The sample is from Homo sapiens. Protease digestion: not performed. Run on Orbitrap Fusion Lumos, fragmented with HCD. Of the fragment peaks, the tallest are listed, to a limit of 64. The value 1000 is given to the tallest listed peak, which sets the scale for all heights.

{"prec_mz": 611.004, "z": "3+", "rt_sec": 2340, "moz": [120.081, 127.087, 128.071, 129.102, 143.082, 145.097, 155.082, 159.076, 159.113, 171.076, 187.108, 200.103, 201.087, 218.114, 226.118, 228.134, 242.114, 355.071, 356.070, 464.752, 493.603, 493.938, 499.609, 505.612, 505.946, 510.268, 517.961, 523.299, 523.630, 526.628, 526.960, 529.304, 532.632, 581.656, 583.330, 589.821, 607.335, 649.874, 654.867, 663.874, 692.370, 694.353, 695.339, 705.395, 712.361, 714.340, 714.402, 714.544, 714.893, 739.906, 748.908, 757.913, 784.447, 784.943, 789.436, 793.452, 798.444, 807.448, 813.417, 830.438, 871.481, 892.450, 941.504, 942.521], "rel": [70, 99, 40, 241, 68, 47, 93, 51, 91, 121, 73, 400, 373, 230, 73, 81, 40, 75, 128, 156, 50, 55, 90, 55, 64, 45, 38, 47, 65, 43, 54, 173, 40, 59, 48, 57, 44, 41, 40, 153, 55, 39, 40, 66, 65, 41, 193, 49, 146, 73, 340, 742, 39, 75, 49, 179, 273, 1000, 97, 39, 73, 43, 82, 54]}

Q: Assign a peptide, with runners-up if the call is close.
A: [Gln->pyro-Glu]-QERITTTKKGSITSVQA
Estimated confidence: 0.99

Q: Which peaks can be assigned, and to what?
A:
internal SV-CO 159.113
internal SV 187.108
y2-H2O 200.103
y2-NH3 201.087
y2 218.114
internal VQ 228.134
b4 510.268
b11++ 607.335
b12-H2O++ 654.867
b12++ 663.874
b6-H2O 694.353
b6-NH3 695.339
b13-H2O++ 705.395
b6 712.361
b13++ 714.402
b14-H2O++ 748.908
b14++ 757.913
b15-H2O++ 798.444
b15++ 807.448
b7 813.417
b16++ 871.481
b8 941.504

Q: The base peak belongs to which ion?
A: m/z 807.448, ion b15++, the first 15 residues (QERITTTKKGSITSV), charge 2+.